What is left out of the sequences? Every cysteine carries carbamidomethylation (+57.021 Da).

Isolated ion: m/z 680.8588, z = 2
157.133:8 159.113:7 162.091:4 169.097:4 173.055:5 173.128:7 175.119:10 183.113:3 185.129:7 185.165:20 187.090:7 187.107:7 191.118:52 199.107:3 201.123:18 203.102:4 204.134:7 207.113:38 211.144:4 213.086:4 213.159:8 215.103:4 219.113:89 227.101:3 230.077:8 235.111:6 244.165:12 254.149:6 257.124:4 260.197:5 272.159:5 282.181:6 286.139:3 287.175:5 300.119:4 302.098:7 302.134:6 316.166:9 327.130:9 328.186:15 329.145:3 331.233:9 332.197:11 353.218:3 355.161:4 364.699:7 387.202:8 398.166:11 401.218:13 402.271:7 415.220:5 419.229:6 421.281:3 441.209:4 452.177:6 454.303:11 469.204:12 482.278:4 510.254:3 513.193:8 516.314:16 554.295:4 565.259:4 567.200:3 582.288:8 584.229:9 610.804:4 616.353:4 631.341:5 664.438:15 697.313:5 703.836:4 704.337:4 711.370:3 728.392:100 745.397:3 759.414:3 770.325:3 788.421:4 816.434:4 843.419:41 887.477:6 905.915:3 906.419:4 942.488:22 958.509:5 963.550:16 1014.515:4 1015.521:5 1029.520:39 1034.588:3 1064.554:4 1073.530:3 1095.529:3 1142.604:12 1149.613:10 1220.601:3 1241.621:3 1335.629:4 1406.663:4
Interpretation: FALSVDPDNAALK
Conf.: very strong
Also possible: -
Modifications: none
Taxon: Ruegeria pomeroyi
Order taken from the database: F1-A2, L12-K13
Identified fragments: 260.197 (y(2)) | 331.233 (y(3)) | 402.271 (y(4)) | 516.314 (y(5)) | 631.341 (y(6)) | 728.392 (y(7)) | 364.699 (y(7)++) | 843.419 (y(8)) | 942.488 (y(9)) | 1029.520 (y(10)) | 1142.604 (y(11)) | 219.113 (b(2)) | 332.197 (b(3)) | 419.229 (b(4)) | 711.370 (y(7)-NH3) | 401.218 (b(4)-H2O) | 191.118 (a(2)) | 157.133 (internal AL-CO) | 159.113 (internal SV-CO) | 169.097 (internal SV-H2O) | 173.128 (internal LS-CO) | 183.113 (internal LS-H2O) | 185.129 (internal AL) | 187.107 (internal SV) | 201.123 (internal LS) | 213.086 (internal DP) | 215.103 (internal VD) | 230.077 (internal DN) | 254.149 (internal ALS-H2O) | 257.124 (internal NAA) | 272.159 (internal ALS) | 302.134 (internal SVD) | 327.130 (internal PDN) | 398.166 (internal PDNA) | 415.220 (internal LSVD) | 469.204 (internal PDNAA) | 582.288 (internal PDNAAL)
Looks chimeric with: MMDNVVDASRFPLPEQAAEAQNKR [z=4] - 175.119 (y(1)) | 616.353 (y(5)) | 745.397 (y(6)) | 816.434 (y(7)) | 1015.521 (y(9)) | 1241.621 (y(11))

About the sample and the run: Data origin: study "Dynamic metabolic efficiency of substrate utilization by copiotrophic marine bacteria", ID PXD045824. The study's record names Alteromonas macleodii and Ruegeria pomeroyi DSS-3. Proteolytic enzyme: trypsin. MS instrument: Orbitrap Fusion.